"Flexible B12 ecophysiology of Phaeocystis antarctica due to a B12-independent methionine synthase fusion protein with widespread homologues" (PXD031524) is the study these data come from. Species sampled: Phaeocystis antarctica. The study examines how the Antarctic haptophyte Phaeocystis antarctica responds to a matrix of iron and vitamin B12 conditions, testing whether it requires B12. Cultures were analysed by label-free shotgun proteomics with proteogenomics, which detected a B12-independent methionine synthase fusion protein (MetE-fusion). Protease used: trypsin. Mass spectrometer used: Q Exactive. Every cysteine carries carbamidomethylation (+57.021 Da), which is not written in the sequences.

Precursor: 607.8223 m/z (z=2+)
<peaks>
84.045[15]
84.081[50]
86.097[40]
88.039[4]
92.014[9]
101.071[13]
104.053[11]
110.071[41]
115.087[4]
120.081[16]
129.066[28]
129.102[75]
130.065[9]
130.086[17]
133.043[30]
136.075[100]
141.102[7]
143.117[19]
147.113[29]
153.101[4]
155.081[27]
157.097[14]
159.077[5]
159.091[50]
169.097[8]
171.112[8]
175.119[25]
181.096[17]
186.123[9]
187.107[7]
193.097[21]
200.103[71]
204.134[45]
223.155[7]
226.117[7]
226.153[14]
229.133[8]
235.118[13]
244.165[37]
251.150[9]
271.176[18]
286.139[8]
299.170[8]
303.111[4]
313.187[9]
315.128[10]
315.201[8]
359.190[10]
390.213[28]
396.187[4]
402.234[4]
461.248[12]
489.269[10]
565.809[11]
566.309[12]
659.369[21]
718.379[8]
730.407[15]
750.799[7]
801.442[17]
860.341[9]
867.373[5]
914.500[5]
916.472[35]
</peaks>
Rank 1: AGAVDAAGLSSAPK
Match probability: 0.99
PTMs: none
Formula: C51H87N15O19
Explained intensity: 46%
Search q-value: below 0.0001
Species: Phaeocystis antarctica
Neutral mass: 1213.630 Da
Ion assignments:
84.08	imm. K-NH3
86.10	imm. L/I
88.04	imm. D
101.07	a2
129.07	b2
129.10	y1-H2O
130.09	y1-NH3
147.11	y1
200.10	b3
226.15	y2-H2O
244.17	y2
271.18	a4
286.14	internal-AVD
299.17	b4
313.19	internal-AAGL
315.13	internal-DAAG
315.20	y3
359.19	internal-LSSA
396.19	b5-H2O
402.23	y4
489.27	y5
659.37	y7
730.41	y8
801.44	y9
916.47	y10